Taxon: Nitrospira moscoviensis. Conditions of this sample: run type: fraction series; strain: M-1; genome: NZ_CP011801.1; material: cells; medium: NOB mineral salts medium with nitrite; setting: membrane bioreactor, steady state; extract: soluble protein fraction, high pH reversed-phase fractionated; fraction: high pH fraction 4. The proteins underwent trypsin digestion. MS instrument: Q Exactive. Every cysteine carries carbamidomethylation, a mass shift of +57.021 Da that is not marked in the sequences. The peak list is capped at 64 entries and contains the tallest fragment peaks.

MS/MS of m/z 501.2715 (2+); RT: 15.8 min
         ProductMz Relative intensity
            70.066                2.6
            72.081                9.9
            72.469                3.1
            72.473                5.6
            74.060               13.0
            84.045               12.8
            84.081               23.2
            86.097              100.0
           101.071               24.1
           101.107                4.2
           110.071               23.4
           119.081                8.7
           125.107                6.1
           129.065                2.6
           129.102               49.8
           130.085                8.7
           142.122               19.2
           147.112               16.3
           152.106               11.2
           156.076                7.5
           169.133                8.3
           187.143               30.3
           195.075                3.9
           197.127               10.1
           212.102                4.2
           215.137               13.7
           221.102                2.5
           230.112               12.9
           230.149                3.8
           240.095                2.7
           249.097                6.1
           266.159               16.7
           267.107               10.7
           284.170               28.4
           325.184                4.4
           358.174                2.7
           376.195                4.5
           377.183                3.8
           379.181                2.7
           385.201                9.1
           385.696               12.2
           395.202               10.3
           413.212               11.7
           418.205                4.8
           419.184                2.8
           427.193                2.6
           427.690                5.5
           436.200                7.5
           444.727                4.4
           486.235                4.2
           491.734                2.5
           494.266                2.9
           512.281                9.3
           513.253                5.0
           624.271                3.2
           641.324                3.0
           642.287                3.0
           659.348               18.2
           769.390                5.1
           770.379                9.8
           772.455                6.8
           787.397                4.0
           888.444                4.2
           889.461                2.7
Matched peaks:
147.11	y1
284.17	y2
413.21	y3
512.28	y4
659.35	y5
787.40	y6
888.44	y7
444.73	y7^2
215.14	b2
129.10	y1-H2O
130.09	y1-NH3
266.16	y2-H2O
395.20	y3-H2O
494.27	y4-H2O
769.39	y6-H2O
770.38	y6-NH3
385.20	y6-H2O^2
385.70	y6-NH3^2
197.13	b2-H2O
325.18	b3-H2O
187.14	a2
212.10	int. TQ-H2O
230.11	int. TQ
249.10	int. EH-H2O
267.11	int. EH
72.08	imm(V)
74.06	imm(T)
84.05	imm(E-H2O)
84.08	imm(K-NH3)
86.10	imm(L/I)
101.07	imm(Q)
101.11	imm(K)
110.07	imm(H)
Top candidate: LTQFVEHK (prob. 99%)
Calculated monoisotopic mass: 1000.5342 Da
Precursor mass error: -5.7 ppm
Backbone bonds with an ion: 7 of 7
From protein: Carrier domain-containing protein (NITMOv2_3387, A0A0K2GFZ8)
Organism: Nitrospira moscoviensis
Precursor neutral mass: 1000.528 Da
Order not fixed by the main ion series: none